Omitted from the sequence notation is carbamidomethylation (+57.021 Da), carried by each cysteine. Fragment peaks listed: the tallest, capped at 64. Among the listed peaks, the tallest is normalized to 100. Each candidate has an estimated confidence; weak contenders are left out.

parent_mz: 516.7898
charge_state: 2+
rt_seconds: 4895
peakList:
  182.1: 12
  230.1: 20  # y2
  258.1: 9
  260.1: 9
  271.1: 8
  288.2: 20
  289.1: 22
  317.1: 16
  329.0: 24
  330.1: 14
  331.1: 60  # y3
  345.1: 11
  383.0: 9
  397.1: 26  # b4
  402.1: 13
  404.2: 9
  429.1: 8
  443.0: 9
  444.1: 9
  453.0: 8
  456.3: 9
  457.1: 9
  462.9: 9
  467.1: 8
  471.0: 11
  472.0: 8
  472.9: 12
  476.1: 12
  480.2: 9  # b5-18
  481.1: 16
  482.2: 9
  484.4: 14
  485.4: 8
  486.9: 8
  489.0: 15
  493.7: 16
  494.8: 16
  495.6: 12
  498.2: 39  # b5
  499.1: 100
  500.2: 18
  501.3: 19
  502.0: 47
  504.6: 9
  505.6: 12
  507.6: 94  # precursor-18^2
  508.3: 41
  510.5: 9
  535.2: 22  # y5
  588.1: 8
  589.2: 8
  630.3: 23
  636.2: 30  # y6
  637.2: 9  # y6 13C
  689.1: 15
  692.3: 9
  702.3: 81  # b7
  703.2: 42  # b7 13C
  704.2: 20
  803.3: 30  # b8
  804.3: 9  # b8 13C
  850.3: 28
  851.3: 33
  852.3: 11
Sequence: VLAITGFTPN, probability 35%; else none of these, probability 65%
Observed mass: 1031.565 Da

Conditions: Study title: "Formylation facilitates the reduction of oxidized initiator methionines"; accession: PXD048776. Source organism: Escherichia coli. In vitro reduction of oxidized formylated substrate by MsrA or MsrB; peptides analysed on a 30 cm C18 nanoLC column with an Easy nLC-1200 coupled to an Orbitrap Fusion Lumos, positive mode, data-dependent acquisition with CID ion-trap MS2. Sample details: method: C18 nanoLC, Orbitrap Fusion Lumos, positive mode, DDA CID. Enzyme: trypsin. The peptide ions were fragmented by CID. Fragments were measured at unit resolution, so match them within 0.5 m/z.